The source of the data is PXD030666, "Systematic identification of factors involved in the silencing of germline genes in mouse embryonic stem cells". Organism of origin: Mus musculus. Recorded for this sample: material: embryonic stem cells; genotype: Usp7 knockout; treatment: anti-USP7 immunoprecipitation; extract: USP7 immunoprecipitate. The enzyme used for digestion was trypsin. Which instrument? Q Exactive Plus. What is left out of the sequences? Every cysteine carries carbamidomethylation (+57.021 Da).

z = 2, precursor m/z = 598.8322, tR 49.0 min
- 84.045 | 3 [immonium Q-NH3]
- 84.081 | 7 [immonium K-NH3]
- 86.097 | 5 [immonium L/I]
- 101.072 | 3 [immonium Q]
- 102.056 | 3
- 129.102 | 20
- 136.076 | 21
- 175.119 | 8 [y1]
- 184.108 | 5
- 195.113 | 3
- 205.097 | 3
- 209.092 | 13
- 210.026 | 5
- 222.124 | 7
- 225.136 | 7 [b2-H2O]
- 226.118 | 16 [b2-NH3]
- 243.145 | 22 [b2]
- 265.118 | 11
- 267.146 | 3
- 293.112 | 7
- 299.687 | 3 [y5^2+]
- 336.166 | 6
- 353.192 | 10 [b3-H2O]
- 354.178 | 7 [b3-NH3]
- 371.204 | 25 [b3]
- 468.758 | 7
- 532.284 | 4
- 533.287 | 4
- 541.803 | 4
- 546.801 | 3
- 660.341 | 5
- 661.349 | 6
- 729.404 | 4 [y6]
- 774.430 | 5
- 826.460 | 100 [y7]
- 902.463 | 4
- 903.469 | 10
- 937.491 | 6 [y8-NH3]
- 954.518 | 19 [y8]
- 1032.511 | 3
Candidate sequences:
1) NKQPMPVNIR	firm, 99%
Modifications: none
Molecular formula: C51H89N17O14S
Calculated monoisotopic mass: 1195.6496 Da
Protein: Chromatin target of PRMT1 protein (Chtop, Q9CY57)
Organism: Mus musculus
Precursor neutral mass: 1195.650 Da
Order taken from the database: N1-K2, P6-I9